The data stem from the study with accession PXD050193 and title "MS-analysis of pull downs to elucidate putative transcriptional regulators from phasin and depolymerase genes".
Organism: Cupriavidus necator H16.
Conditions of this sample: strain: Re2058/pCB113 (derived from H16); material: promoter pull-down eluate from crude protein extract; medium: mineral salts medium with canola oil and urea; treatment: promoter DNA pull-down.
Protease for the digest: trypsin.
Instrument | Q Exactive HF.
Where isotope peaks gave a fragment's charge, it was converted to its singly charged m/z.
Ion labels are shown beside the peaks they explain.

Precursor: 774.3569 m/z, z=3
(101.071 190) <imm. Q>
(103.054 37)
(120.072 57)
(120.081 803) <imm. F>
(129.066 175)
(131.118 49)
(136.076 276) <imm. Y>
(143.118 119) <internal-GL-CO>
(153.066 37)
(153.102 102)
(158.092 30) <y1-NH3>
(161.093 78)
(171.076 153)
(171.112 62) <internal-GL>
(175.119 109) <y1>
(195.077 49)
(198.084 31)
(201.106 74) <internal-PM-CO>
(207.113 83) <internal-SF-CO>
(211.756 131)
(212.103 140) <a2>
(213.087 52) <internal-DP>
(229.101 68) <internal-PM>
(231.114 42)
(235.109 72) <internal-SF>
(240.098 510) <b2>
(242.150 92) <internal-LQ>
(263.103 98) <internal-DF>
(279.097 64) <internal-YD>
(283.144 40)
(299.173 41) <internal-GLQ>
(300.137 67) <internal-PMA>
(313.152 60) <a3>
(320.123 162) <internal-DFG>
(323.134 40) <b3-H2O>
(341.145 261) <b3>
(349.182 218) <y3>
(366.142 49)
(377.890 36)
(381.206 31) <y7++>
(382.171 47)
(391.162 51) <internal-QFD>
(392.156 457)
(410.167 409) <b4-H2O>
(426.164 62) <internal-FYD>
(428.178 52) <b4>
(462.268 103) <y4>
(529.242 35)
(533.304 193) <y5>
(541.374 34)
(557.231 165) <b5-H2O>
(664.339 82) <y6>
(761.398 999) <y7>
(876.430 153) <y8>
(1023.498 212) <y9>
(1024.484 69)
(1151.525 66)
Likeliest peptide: (-17.03)-QQTSFYDFGLQFDPMAISSR (99%)
Mods: cyclisation to pyroglutamate on the N-terminus
Calculated mass: 2320.0470 Da
Share of listed intensity explained: 78%
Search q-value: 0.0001
Protein's organism: Cupriavidus necator
Observed mass: 2320.049 Da
Order not fixed by the main ion series: Q1-Q2, F5-Q11